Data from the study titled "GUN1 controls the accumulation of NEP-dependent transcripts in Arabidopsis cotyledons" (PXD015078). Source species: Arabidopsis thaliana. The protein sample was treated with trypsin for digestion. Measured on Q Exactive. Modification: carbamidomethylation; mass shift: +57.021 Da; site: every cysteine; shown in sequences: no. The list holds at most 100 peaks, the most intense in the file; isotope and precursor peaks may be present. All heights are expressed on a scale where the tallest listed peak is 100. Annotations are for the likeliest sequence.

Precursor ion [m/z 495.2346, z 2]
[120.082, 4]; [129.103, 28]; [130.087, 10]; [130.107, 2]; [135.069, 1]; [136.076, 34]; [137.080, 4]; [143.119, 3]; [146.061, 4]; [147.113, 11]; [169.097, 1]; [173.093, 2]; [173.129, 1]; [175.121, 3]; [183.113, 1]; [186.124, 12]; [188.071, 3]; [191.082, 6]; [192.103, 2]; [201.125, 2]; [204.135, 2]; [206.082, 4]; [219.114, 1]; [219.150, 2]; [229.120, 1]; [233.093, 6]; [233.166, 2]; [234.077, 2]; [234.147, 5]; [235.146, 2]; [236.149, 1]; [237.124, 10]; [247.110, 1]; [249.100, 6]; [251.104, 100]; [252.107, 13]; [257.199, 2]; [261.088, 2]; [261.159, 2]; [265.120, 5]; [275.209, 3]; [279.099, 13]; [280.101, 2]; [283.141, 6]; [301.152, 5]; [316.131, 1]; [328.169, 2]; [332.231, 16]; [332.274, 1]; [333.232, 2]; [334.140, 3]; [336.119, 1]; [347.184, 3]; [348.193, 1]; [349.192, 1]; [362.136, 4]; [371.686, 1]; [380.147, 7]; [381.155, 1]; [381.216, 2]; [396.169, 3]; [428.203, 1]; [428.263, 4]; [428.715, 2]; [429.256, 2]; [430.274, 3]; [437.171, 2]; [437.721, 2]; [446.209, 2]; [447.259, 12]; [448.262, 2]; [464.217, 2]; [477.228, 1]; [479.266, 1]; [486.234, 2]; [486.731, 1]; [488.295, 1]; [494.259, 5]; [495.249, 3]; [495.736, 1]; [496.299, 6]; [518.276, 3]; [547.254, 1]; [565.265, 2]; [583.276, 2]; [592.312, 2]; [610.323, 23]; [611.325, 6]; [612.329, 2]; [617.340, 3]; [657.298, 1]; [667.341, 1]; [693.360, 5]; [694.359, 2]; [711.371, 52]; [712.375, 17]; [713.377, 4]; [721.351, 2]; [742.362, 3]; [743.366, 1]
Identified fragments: 147.113 is y1, 275.209 is y2, 332.231 is y3, 447.259 is y4, 610.323 is y5, 711.371 is y6, 437.721 is y7^2, 279.099 is b2, 380.147 is b3, 129.103 is y1-H2O, 130.087 is y1-NH3, 257.199 is y2-H2O, 592.312 is y5-H2O, 693.360 is y6-H2O, 347.184 is y6-H2O^2, 428.715 is y7-H2O^2, 261.088 is b2-H2O, 362.136 is b3-H2O, 251.104 is a2, 486.234 is parent-H2O^2, 186.124 is int GK, 237.124 is int YT-CO, 247.110 is int YT-H2O, 265.120 is int YT, 301.152 is int DGK, 336.119 is int YDG, 437.171 is int TYDG, 464.217 is int YDGK, 136.076 is imm(Y), 130.107 is y1-H2O+i, 137.080 is imm(Y)+i, 252.107 is a2+i, 280.101 is b2+i, 333.232 is y3+i, 448.262 is y4+i, 486.731 is parent-H2O^2+i, 611.325 is y5+i, 612.329 is y5+2i, 694.359 is y6-H2O+i, 712.375 is y6+i, 713.377 is y6+2i
Sequence: DYTYDGKK
Chance of being right: 99%
Other candidates: -
Elemental formula: C44H64N10O16; Monoisotopic mass: 988.4502 Da; Bonds covered: 7 of 7; Organism: Arabidopsis thaliana